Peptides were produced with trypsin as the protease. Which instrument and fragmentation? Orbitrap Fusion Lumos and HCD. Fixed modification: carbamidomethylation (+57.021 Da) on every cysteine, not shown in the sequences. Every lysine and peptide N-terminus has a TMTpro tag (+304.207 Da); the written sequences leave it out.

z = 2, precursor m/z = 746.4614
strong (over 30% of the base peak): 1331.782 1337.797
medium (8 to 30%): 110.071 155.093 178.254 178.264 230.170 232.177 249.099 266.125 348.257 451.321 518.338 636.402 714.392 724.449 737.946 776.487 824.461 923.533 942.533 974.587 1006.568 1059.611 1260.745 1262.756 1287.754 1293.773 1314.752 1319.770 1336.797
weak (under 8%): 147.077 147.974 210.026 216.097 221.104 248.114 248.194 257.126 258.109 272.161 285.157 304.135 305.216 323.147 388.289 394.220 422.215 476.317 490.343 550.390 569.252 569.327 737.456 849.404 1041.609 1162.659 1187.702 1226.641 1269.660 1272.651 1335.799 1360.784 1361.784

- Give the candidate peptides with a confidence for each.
  1. GRPTPEVK, 0.90

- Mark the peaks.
  cleaved tag 305.216; y1 451.321; a2 490.343; b2 518.338; y2 550.390; parent-H2O++ 737.456; parent-NH3++ 737.946; y4 776.487; b6 942.533; y6 974.587; b7 1041.609